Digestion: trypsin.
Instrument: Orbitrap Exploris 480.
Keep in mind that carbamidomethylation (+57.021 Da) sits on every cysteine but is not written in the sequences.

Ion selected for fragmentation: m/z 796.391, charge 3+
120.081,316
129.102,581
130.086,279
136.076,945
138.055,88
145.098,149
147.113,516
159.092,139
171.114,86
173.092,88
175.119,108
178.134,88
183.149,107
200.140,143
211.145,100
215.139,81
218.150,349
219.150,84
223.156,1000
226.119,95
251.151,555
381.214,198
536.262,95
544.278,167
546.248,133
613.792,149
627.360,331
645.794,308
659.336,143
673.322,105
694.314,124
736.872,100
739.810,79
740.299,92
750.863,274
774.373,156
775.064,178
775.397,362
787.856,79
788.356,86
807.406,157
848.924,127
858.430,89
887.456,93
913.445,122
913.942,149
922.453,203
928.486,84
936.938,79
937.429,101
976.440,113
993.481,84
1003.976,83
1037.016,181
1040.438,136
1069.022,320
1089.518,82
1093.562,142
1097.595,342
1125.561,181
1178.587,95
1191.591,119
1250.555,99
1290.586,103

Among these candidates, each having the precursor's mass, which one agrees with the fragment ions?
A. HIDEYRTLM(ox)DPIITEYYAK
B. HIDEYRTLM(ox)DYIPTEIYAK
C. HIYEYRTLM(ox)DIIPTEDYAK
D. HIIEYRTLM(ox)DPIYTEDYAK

Answer: A

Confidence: 0.99
Fragment assignments: a2 = 223.156, immonium Y = 136.076, y1-H2O = 129.102, b2 = 251.151, y1 = 147.113, precursor-CH4SO 3+ isotope = 775.397, y2 = 218.150, y9 = 1097.595, y17 2+ = 1069.022, b10 2+ = 645.794, y1-NH3 = 130.086, b12 2+ = 750.863, b15 2+ = 922.453, y3 = 381.214, y17-CH4SO 2+ = 1037.016, y18 2+ = 1125.561, precursor-CH4SO 3+ = 775.064, y4 = 544.278, b13 2+ = 807.406, y6 = 774.373, b15-NH3 2+ = 913.942, y2-H2O = 200.140, y18-CH4SO 2+ = 1093.562, b14-H2O 2+ = 848.924, b11 2+ = 694.314, b15-H2O 2+ = 913.445, internal-PI-CO = 183.149, y5 = 673.322, b10 = 1290.586, y12 2+ = 736.872, internal-PI = 211.145, y7 = 887.456, b16 2+ = 1003.976, internal-TL = 215.139